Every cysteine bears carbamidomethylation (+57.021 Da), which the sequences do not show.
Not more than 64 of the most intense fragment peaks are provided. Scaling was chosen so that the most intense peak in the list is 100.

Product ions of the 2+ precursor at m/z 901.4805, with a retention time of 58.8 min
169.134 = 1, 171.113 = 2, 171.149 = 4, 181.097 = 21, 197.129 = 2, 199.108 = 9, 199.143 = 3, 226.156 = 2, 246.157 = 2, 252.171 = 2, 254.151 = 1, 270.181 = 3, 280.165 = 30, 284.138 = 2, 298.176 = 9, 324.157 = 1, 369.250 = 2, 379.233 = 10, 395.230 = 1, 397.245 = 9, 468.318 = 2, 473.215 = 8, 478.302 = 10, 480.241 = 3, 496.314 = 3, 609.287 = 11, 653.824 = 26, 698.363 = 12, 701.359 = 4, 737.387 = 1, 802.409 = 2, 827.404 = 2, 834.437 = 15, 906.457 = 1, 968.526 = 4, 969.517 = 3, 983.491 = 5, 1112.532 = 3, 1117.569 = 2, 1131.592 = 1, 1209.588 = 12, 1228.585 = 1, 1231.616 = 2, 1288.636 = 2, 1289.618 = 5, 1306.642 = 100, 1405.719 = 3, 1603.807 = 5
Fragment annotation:
y12 1306.642
internal VPT-H2O 280.165
y12 2+ 653.824
internal PT-H2O 181.097
y6 698.363
y11 1209.588
internal PPEGVE 609.287
b4-H2O 379.233
b5-H2O 478.302
internal PT 199.108
b4 397.245
internal VPT 298.176
y4 473.215
y9 983.491
y15 1603.807
y12-NH3 1289.618
a2 171.149
b2 199.143
b5 496.314
y10 1112.532
y13 1405.719
y12-H2O 1288.636
y7 827.404
y15 2+ 802.409
internal PT-CO 171.113
internal VP 197.129
internal PW 284.138
a4 369.250
internal PK 226.156
a5 468.318
internal VP-CO 169.134
internal PTVP 395.230
internal PPE 324.157
Likeliest peptide: VVPTVPPEGVEPKPWNG
Reliability: 99%
Other candidates: none found
Modified residues: none; Molecular formula: C84H128N20O24; Calculated mass: 1800.9410 Da; Error: +3.0 ppm; Intensity explained: 87%; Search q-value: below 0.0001; From protein: SGT1 protein (SMACR_03192, A0A8S9A196); Location: 450-466; Organism: Sordaria macrospora; Neutral mass: 1800.946 Da; Residues whose order the peaks leave open: P3-T4, G9-V10, P12-K13, P14-G17

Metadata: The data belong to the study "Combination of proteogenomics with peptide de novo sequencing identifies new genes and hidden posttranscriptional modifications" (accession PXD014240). The biological source of the sample is Sordaria macrospora. Sample details: strain: R19027 (wild type); genotype: wild type; genome: PRJNA391581; material: mycelium; time: 7 days; medium: BMM liquid medium; method: trypsin digestion, pH 8. Proteins were subjected to digestion with trypsin.